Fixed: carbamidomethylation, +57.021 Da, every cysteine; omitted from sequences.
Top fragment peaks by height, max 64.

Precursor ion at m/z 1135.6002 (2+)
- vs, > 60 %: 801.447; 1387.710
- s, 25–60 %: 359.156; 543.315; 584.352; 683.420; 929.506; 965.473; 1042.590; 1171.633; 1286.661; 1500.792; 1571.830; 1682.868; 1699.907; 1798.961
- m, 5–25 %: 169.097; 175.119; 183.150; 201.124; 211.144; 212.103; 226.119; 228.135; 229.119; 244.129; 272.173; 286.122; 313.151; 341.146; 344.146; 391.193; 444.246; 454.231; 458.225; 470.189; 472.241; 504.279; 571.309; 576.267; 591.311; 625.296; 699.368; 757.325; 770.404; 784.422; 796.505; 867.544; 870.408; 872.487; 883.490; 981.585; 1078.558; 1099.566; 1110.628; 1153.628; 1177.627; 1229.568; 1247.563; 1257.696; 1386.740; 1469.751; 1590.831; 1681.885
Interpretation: KDDIVQAITDELGAPLSLSER 99%
Modified residues: none
Theoretical neutral mass: 2269.1802 Da
Error: +2.5 ppm
Protein's organism: Staphylococcus aureus
Observed mass: 2269.186 Da
Residues whose order the peaks leave open: K1-D2, P15-L16, S19-E20
Fragment assignments:
- y1, 175.119
- y3, 391.193
- y4, 504.279
- y5, 591.311
- y7, 801.447
- y8, 872.487
- y9, 929.506
- y10, 1042.590
- y11, 1171.633
- y12, 1286.661
- y13, 1387.710
- y14, 1500.792
- y15, 1571.830
- y17, 1798.961
- b2, 244.129
- b3, 359.156
- b4, 472.241
- b5, 571.309
- b6, 699.368
- b7, 770.404
- b8, 883.490
- b10, 1099.566
- b14, 1469.751
- y7-NH3, 784.422
- y11-H2O, 1153.628
- y16-H2O, 1681.885
- y16-NH3, 1682.868
- b2-H2O, 226.119
- b3-H2O, 341.146
- b4-H2O, 454.231
- a4, 444.246
- a5, 543.315
- internal AP, 169.097
- internal PL-CO, 183.150
- internal LS, 201.124
- internal PL, 211.144
- internal VQ, 228.135
- internal DI, 229.119
- internal DDI, 344.146

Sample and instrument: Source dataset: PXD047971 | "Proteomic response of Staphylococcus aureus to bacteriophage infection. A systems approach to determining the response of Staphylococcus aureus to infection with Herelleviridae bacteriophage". Organism: Staphylococcus aureus. The sample: strain: SA191REV (sequence type 239); material: cells; medium: LB. The protease here was trypsin. Which instrument? Q Exactive HF.